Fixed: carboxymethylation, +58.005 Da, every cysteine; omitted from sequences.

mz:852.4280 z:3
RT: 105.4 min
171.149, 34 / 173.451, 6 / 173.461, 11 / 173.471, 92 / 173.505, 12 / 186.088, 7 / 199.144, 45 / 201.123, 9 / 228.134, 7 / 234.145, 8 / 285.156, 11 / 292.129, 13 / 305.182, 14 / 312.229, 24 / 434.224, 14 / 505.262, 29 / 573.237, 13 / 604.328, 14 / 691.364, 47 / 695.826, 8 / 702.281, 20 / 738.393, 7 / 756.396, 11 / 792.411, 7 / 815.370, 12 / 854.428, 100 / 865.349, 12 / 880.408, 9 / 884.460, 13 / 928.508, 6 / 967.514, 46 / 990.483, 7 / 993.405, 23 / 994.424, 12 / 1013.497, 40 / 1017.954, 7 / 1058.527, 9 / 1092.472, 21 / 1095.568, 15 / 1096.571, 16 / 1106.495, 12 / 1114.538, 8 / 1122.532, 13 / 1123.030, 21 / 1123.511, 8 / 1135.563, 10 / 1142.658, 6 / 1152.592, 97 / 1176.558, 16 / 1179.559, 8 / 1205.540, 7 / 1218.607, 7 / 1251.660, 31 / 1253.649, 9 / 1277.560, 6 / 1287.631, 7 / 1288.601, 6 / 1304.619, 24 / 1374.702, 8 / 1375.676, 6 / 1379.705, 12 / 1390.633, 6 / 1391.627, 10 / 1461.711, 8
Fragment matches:
171.149 a2+
186.088 internal-GQ
199.144 b2+
228.134 internal-VQ
234.145 y2+
285.156 internal-QVG
292.129 internal-YQ
305.182 y3+
312.229 b3+
434.224 y4+
505.262 y5+
573.237 internal-PCSVQ
604.328 y6+
691.364 y7+
702.281 internal-PCSVQE
738.393 b7-H2O+
756.396 b7+
854.428 y8+
884.460 b8+
967.514 y9+
1013.497 b9+
1095.568 y10+
1096.571 y10+ isotope
1122.532 y20++
1123.030 y20++ isotope
1135.563 y11-NH3+
1152.592 y11+
1176.558 b10+
1251.660 y12+
1304.619 b11+
1379.705 y13+
Best hit: VVLPCSVQEYQVGQLYSVAEASK (prob. 0.99)
Precursor error: -0.1 ppm; Explained intensity: 66%; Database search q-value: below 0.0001; From protein: Phosphatidylinositol transfer protein beta isoform (PITPNB, A0A4X1SG10); Location: 11-33; Taxon: Sus scrofa; Residues whose order the peaks leave open: P4-V7, S22-K23

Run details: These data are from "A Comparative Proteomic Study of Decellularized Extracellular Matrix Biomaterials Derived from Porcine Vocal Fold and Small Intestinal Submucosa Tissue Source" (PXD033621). Sample: Sus scrofa. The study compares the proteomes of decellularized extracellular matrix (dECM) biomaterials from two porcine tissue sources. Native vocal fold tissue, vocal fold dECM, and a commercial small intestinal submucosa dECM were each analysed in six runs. Recorded for this sample: material: vocal fold; treatment: native (not decellularized). The protease used was trypsin. Instrument: Orbitrap Fusion.